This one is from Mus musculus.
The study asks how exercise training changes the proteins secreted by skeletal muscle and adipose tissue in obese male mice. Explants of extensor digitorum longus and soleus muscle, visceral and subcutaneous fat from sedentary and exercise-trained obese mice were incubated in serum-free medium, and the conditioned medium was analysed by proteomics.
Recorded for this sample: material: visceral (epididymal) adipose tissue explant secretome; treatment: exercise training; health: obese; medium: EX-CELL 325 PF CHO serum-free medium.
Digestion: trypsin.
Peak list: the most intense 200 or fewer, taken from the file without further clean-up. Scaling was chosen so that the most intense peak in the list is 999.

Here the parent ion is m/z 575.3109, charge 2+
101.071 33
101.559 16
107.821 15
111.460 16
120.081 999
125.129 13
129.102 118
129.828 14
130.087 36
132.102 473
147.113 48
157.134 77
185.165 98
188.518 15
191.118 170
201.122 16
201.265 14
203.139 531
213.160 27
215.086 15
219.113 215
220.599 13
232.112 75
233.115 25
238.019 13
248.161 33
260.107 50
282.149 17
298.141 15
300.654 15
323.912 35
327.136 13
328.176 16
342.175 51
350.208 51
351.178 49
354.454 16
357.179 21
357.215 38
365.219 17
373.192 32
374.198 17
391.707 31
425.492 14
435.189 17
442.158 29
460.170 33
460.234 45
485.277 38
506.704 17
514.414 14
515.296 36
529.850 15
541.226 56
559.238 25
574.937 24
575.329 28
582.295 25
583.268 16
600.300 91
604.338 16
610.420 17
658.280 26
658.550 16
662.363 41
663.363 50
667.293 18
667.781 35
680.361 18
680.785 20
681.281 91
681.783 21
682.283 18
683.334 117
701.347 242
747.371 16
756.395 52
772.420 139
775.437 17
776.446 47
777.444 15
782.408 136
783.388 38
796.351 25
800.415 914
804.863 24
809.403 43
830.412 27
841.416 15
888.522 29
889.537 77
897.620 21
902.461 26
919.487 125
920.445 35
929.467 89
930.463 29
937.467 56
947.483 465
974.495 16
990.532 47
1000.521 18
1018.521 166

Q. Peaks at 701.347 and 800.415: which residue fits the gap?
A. Spacing 99.068 -> valine (V), residue mass 99.068.

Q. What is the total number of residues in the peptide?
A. Length: 10 residues.

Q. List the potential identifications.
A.
1. KLDQDTVFAL, probability 99%

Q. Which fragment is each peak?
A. 101.071 imm Q, 120.081 imm F, 132.102 y1+, 191.118 internal FA-CO, 201.122 internal TV, 203.139 y2+, 219.113 internal FA, 300.654 b5++, 342.175 b6-H2O++, 350.208 y3+, 351.178 b6++, 357.179 internal LDQ, 357.215 b3+, 391.707 b7-H2O++, 460.170 internal DQDT, 485.277 b4+, 583.268 b5-NH3+, 600.300 b5+, 683.334 b6-H2O+, 701.347 b6+, 772.420 a7+, 782.408 b7-H2O+, 783.388 b7-NH3+, 800.415 b7+, 919.487 a8+, 929.467 b8-H2O+, 930.463 b8-H2O+ M+1, 947.483 b8+, 990.532 a9+, 1018.521 b9+

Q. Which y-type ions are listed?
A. y1, y2 and y3.

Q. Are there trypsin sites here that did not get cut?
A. 1 left uncut: after K1.

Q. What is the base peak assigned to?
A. The ion at m/z 120.081 is imm F, corresponding to the immonium ion of phenylalanine.